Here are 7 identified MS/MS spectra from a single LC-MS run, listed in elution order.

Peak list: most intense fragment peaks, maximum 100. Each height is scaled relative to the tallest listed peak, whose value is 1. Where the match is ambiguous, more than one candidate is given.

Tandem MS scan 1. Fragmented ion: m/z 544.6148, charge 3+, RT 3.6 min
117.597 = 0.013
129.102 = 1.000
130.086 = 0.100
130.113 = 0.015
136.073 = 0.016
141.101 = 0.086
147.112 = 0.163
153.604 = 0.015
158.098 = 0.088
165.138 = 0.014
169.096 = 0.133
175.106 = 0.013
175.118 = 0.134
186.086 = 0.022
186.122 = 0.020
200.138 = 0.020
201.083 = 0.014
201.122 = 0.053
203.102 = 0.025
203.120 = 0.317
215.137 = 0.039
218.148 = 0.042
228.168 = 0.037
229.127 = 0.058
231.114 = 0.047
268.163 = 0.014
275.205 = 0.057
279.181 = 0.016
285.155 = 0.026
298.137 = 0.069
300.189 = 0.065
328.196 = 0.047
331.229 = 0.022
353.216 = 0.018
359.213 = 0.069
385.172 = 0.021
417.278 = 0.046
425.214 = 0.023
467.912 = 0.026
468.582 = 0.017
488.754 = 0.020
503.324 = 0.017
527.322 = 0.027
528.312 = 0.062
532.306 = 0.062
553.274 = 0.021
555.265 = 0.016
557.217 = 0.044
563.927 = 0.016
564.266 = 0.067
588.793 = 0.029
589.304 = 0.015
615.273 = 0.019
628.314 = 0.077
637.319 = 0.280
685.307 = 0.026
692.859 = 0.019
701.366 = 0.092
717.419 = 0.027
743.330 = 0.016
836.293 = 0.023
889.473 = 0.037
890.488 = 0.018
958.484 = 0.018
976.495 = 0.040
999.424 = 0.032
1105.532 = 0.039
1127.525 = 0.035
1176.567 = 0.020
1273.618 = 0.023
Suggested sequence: MVKPAESGDGKDAAKK
P(correct): 99%
Marked peaks:
129.102 → y1-H2O
130.086 → y1-NH3
147.112 → y1
203.120 → a2
231.114 → b2
275.205 → y2
298.137 → PAE internal
359.213 → b3
385.172 → PAES internal
417.278 → y4
425.214 → y13+++
467.912 → y14+++
488.754 → y10++
532.306 → y5
553.274 → y11++
557.217 → PAESGD internal
588.793 → y12++
628.314 → y13-H2O++
637.319 → y13++
692.859 → y14-NH3++
701.366 → y14++
717.419 → y7
889.473 → y9
958.484 → y10-H2O
976.495 → y10
1105.532 → y11
1176.567 → y12
1273.618 → y13

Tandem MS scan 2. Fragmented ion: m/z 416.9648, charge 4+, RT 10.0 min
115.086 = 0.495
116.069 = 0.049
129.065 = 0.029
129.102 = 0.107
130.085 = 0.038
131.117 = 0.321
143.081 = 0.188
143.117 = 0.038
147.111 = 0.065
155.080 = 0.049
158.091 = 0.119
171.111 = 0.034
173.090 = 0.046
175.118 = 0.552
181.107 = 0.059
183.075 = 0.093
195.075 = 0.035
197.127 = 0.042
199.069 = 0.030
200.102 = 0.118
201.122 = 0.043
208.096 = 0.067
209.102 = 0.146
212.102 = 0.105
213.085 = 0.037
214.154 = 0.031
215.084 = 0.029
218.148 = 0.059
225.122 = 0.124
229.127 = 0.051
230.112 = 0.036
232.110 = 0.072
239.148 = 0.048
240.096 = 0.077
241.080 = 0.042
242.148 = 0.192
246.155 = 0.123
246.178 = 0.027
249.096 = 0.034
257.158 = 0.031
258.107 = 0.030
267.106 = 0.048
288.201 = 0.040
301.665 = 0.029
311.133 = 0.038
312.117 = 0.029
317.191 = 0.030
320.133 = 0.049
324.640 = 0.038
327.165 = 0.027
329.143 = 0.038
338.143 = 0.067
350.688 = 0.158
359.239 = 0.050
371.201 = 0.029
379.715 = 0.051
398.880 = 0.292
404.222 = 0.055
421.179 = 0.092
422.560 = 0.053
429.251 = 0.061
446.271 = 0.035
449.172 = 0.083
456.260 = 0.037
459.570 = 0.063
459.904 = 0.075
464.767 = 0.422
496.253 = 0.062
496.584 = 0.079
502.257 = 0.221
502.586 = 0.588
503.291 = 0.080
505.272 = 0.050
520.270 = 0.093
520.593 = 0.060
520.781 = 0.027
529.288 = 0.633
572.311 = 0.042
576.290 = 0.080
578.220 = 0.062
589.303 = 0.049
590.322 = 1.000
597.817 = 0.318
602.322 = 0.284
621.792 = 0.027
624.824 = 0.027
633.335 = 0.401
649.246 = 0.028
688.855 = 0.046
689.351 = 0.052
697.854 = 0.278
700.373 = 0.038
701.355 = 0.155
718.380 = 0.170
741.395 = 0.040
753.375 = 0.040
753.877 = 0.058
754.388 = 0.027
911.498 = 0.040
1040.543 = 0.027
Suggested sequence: AAQEAHEAVRPTSAAR
P(correct): 99%
Marked peaks:
115.086 → a2
143.081 → b2
143.117 → AV-CO internal
158.091 → y1-NH3
171.111 → AV internal
175.118 → y1
181.107 → AH-CO internal
200.102 → AQ internal
209.102 → AH internal
212.102 → SAA-H2O internal
229.127 → y2-NH3
230.112 → SAA internal
240.096 → QE-H2O internal
246.155 → y2
249.096 → HE-H2O internal
258.107 → QE internal
267.106 → HE internal
301.665 → y6++
311.133 → AQE-H2O internal
317.191 → y3
320.133 → EAH-H2O internal
329.143 → AQE internal
338.143 → EAH internal
371.201 → y7-NH3++
379.715 → y7++
398.880 → y11+++
404.222 → y4
422.560 → y12+++
429.251 → y8++
464.767 → y9++
505.272 → y5
529.288 → y10++
589.303 → y11-NH3++
597.817 → y11++
602.322 → y6
624.824 → y12-NH3++
633.335 → y12++
688.855 → y13-H2O++
689.351 → y13-H2O++ iso1
697.854 → y13++
741.395 → y7-NH3
753.375 → y14-NH3++
753.877 → y14-NH3++ iso1
911.498 → y9-NH3
1040.543 → y10-NH3

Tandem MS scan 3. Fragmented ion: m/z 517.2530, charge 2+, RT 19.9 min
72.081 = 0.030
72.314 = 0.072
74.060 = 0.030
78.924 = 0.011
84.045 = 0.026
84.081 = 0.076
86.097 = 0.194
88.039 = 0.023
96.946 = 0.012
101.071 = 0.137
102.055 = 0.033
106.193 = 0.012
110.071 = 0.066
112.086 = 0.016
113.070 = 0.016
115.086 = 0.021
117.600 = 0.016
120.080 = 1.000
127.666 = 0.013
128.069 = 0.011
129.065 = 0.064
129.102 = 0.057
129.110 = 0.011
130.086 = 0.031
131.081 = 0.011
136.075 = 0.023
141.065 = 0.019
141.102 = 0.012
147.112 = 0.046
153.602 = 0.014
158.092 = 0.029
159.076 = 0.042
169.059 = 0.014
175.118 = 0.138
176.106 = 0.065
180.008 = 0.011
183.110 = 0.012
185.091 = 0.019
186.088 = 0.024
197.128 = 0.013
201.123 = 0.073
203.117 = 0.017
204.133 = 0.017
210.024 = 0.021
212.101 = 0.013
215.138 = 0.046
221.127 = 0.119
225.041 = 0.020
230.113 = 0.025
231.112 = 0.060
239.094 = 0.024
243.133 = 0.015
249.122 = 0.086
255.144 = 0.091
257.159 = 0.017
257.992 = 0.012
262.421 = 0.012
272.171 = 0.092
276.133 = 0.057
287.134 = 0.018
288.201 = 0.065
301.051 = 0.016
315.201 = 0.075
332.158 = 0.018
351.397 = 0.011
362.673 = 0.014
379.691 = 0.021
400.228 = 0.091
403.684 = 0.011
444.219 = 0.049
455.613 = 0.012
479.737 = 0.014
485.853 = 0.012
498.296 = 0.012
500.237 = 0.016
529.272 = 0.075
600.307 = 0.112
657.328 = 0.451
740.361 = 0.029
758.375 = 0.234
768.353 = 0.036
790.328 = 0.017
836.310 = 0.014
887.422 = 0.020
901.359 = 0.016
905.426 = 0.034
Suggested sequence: GAFTGAEQPR
P(correct): 99%
Marked peaks:
74.060 → T immonium
84.045 → E-H2O immonium
101.071 → a2
102.055 → E immonium
112.086 → R-NH3 immonium
120.080 → F immonium
129.065 → b2
131.081 → TG-CO internal
141.065 → TG-H2O internal
158.092 → y1-NH3
159.076 → TG internal
175.118 → y1
212.101 → TGA-H2O internal
221.127 → FT-CO internal
230.113 → TGA internal
231.112 → FT-H2O internal
249.122 → FT internal
255.144 → y2-NH3
272.171 → y2
276.133 → b3
379.691 → y7++
400.228 → y3
444.219 → y8-H2O++
479.737 → y9-H2O++
529.272 → y4
600.307 → y5
657.328 → y6
740.361 → y7-H2O
758.375 → y7

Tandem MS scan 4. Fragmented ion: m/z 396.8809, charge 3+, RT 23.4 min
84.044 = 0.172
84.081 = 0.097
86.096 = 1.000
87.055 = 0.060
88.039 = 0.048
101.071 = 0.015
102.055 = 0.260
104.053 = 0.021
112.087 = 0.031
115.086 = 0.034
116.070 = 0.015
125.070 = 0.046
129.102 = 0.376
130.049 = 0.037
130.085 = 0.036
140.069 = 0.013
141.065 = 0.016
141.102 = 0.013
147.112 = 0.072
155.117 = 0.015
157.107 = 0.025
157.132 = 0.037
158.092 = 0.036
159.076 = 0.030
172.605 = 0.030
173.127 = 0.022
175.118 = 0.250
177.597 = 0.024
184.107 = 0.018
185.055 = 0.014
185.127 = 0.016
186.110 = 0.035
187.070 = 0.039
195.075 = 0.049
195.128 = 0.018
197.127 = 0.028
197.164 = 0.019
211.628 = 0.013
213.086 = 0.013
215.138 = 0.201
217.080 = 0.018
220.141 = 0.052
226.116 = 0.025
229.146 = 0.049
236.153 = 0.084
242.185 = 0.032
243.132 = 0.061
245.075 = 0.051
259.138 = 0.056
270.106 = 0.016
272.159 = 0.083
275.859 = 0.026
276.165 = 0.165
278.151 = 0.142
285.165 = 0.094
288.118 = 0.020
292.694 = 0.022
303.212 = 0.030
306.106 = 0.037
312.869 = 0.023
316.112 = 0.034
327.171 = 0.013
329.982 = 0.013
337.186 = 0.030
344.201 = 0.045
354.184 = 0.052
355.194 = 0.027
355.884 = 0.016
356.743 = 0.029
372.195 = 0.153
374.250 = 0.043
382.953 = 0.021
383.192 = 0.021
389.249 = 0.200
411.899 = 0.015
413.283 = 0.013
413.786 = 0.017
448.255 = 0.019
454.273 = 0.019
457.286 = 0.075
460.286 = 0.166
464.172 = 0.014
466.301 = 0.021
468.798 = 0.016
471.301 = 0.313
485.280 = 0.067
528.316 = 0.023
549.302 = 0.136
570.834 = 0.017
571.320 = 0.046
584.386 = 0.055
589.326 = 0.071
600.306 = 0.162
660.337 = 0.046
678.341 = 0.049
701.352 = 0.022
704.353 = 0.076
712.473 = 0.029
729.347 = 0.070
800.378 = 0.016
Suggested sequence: RQSIDEALTR
P(correct): 99%
Marked peaks:
84.044 → E-H2O immonium
86.096 → L/I immonium
88.039 → D immonium
101.071 → Q immonium
102.055 → E immonium
112.087 → R-NH3 immonium
157.107 → y1-H2O
157.132 → AL-CO internal
158.092 → y1-NH3
175.118 → y1
177.597 → b3-H2O++
185.127 → AL internal
195.128 → y3++
197.127 → LT-H2O internal
215.138 → LT internal
217.080 → DE-CO internal
245.075 → DE internal
259.138 → y2-NH3
276.165 → y2
285.165 → b2
316.112 → DEA internal
344.201 → a3
354.184 → b3-H2O
372.195 → b3
389.249 → y3
457.286 → a4
460.286 → y4
485.280 → b4
571.320 → y5-H2O
589.326 → y5
600.306 → b5
701.352 → a6
704.353 → y6
729.347 → b6
800.378 → b7

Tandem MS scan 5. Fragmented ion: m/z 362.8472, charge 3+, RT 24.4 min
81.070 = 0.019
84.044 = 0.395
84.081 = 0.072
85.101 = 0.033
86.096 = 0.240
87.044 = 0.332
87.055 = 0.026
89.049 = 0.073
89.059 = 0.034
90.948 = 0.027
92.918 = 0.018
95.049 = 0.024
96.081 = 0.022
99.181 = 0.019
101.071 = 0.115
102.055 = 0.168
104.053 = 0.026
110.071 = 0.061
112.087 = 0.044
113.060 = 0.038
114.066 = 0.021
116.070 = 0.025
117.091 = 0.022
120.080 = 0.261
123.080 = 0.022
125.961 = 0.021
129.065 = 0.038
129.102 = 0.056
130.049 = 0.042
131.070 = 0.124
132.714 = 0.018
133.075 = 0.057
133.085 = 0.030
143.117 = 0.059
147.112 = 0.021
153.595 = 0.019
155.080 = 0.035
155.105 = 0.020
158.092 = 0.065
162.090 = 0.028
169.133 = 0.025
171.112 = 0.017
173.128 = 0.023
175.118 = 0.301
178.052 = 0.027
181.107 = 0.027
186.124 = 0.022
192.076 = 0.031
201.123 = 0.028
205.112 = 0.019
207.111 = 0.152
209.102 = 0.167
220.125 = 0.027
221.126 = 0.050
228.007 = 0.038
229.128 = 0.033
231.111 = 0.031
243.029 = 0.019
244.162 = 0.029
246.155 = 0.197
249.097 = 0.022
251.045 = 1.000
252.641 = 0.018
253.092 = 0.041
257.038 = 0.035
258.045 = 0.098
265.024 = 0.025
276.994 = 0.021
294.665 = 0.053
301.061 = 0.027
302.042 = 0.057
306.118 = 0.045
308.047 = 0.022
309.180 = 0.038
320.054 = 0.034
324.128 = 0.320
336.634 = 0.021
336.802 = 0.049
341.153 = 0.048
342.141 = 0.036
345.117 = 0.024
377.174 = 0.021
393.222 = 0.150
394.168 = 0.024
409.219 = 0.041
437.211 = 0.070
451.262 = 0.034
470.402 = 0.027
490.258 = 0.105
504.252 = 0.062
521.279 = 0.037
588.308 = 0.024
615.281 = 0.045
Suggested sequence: AHDIEQFAR
P(correct): 99%
Marked peaks:
84.044 → E-H2O immonium
86.096 → L/I immonium
101.071 → Q immonium
102.055 → E immonium
110.071 → H immonium
112.087 → R-NH3 immonium
120.080 → F immonium
158.092 → y1-NH3
175.118 → y1
181.107 → a2
209.102 → b2
229.128 → y2-NH3
246.155 → y2
306.118 → b3-H2O
324.128 → b3
393.222 → y3
409.219 → a4
437.211 → b4
504.252 → y4-NH3
521.279 → y4

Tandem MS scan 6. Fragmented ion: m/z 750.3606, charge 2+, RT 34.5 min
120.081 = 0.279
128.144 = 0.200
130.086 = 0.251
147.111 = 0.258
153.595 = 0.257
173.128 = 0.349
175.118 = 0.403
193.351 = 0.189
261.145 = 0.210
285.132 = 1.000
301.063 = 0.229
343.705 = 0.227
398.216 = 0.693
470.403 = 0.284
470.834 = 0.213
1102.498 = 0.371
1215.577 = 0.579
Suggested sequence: FHLVEAQAADQDR
P(correct): 90%
Marked peaks:
120.081 → F immonium
175.118 → y1
285.132 → b2
398.216 → b3
1102.498 → y10
1215.577 → y11

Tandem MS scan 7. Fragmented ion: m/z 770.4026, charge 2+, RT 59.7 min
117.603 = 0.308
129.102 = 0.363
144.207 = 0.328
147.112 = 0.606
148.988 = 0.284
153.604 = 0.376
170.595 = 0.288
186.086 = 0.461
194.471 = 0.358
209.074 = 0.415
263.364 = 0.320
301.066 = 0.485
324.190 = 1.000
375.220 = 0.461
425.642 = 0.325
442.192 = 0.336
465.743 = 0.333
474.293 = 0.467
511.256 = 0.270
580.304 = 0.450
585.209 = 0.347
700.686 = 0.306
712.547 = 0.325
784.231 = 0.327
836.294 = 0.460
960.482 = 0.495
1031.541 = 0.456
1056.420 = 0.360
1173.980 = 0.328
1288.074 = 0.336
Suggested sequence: (-17.03)-QIVANAGGEGSVVVEK
P(correct): 90%
Marked peaks:
129.102 → y1-H2O
147.112 → y1
186.086 → AGG internal
324.190 → b3
375.220 → y3
474.293 → y4
580.304 → b6
960.482 → y10
1031.541 → y11

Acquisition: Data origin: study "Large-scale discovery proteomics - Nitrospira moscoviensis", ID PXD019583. Organism of origin: Nitrospira moscoviensis. The sample: run type: fraction series; strain: M-1; genome: NZ_CP011801.1; material: cells; medium: NOB mineral salts medium with nitrite; setting: membrane bioreactor, steady state; extract: soluble protein fraction, high pH reversed-phase fractionated; fraction: high pH fraction 2. Digestion of the proteins employed trypsin. Spectra from Q Exactive.